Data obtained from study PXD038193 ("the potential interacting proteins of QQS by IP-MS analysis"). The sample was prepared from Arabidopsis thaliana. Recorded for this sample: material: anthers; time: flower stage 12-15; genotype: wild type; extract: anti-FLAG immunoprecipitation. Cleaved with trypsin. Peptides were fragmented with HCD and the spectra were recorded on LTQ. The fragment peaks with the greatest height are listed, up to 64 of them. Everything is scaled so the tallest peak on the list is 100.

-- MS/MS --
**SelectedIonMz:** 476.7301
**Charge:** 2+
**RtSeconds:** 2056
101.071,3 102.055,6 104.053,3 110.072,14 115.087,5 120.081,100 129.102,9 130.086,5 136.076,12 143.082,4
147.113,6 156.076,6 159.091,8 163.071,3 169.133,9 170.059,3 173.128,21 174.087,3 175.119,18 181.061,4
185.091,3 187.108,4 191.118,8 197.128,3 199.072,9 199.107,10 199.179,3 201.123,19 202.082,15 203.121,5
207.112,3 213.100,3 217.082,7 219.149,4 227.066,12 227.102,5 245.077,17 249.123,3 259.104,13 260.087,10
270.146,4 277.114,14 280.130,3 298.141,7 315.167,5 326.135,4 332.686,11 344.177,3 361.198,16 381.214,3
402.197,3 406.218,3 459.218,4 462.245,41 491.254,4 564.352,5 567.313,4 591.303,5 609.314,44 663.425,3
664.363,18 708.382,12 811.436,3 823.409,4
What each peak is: 102.06 (a1), 120.08 (F immonium), 159.09 (W immonium), 175.12 (y1), 217.08 (a2), 227.07 (b2-H2O), 245.08 (b2), 249.12 (internal FT), 326.14 (b3-H2O), 361.20 (y2), 462.25 (y3), 591.30 (y4-H2O), 609.31 (y4), 708.38 (y5), 823.41 (y6)
First choice: EDVFTWR
ID confidence: firm, 99%
Next best: none found
Calculated mass: 951.4450 Da | Cleavages seen: 6 of 6 | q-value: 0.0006 | Order taken from the database: none